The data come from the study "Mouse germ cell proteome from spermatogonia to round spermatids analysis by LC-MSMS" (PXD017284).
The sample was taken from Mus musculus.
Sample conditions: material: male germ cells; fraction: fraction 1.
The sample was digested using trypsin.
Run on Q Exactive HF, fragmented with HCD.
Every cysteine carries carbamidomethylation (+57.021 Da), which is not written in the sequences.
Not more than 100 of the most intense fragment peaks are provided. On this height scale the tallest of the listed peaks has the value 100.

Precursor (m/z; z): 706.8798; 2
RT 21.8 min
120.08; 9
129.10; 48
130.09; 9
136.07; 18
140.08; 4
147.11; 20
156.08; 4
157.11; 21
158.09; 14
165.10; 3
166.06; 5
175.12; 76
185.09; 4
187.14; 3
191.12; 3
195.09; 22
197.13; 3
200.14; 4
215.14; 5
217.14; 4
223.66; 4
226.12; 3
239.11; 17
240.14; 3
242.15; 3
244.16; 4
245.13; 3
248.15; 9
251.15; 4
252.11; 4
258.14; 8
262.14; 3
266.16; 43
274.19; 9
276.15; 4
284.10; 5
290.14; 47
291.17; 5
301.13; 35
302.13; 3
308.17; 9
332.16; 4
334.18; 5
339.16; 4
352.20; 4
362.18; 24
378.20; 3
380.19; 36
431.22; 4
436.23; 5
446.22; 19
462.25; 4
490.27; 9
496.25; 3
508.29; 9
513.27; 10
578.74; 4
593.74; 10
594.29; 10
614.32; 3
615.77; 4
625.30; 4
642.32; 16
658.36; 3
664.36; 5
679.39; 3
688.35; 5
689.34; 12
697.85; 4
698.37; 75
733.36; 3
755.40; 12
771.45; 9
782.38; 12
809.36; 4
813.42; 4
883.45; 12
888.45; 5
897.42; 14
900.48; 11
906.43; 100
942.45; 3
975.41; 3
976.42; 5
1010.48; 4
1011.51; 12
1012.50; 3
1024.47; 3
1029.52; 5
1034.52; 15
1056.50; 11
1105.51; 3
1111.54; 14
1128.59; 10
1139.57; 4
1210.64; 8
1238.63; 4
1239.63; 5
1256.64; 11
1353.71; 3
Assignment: RQVEELQQQVR, 99%
Intensity explained: 31%
Cleavages seen: 10 of 10
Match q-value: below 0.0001
Source protein: Polyamine-modulated factor 1 (Pmf1, Q9CPV5)
Location: 168-178
Protein's organism: Mus musculus
Observed mass: 1411.745 Da
Peak assignments:
157.11  y1-H2O
158.09  y1-NH3
175.12  y1
274.19  y2
378.20  b6^2
496.25  b4-NH3
513.27  b4
614.32  a5
625.30  b5-NH3
642.32  b5
658.36  y5
698.37  precursor-NH3^2
755.40  b6
771.45  y6
883.45  b7
900.48  y7
1011.51  b8
1012.50  y8-NH3
1029.52  y8
1128.59  y9
1139.57  b9
1210.64  a10
1238.63  b10
1239.63  y10-NH3
1256.64  y10